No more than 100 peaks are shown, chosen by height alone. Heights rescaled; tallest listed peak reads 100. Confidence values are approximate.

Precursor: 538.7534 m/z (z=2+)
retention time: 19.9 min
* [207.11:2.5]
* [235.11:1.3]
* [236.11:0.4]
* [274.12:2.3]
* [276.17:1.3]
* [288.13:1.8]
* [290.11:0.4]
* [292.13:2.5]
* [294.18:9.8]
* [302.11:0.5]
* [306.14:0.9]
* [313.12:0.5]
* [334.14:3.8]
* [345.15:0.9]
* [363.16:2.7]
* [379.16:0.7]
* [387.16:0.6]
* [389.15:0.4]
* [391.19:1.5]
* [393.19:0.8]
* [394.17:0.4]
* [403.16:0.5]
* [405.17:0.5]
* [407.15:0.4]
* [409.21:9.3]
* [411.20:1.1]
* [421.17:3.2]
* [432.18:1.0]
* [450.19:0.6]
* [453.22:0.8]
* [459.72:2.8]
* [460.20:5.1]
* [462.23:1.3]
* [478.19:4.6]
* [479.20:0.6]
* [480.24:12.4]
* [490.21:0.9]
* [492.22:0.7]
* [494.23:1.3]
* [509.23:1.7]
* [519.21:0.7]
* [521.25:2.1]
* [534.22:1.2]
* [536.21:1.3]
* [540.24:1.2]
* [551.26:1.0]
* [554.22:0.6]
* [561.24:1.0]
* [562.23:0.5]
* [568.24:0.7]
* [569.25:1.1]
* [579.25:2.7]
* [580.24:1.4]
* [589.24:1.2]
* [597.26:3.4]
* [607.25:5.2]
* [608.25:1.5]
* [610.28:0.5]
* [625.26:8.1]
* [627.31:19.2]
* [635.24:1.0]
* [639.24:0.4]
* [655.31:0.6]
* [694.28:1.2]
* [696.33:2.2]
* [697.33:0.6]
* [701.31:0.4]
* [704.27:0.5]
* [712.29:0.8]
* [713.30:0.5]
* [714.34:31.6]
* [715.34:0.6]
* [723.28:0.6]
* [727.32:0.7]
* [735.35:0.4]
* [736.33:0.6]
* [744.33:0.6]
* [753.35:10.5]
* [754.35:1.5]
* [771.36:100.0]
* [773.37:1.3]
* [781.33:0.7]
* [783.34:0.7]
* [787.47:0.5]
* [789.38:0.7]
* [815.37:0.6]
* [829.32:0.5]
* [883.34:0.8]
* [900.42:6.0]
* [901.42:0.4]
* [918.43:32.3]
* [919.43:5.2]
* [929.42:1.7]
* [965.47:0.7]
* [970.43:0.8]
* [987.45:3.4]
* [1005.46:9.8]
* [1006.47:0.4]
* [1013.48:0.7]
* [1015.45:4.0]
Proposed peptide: ASFGSFADFK (confident, 99%)
Observed mass: 1075.492 Da
Annotated peaks: internal SF-CO at 207.11, internal SF at 235.11, internal SF iso1 at 236.11, internal SFG-H2O at 274.12, y2-H2O at 276.17, b3-H2O at 288.13, internal SFG at 292.13, y2 at 294.18, b3 at 306.14, internal FAD at 334.14, b4-H2O at 345.15, b4 at 363.16, internal SFGS at 379.16, y3 at 409.21, internal SFAD at 421.17, b5-H2O at 432.18, b5 at 450.19, y8++ at 459.72, y4-H2O at 462.23, y4 at 480.24, y9-H2O++ at 494.23, b6-H2O at 579.25, b6 at 597.26, y5-NH3 at 610.28, y5 at 627.31, y6-H2O at 696.33, y6 at 714.34, y6 iso1 at 715.34, y7-H2O at 753.35, y7-H2O iso1 at 754.35, y7 at 771.36, b8 at 783.34, y8-H2O at 900.42, y8-H2O iso1 at 901.42, y8 at 918.43, y8 iso1 at 919.43, y9-H2O at 987.45, y9 at 1005.46, y9 iso1 at 1006.47

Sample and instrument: The protease here was trypsin. Instrument of acquisition: timsTOF Pro.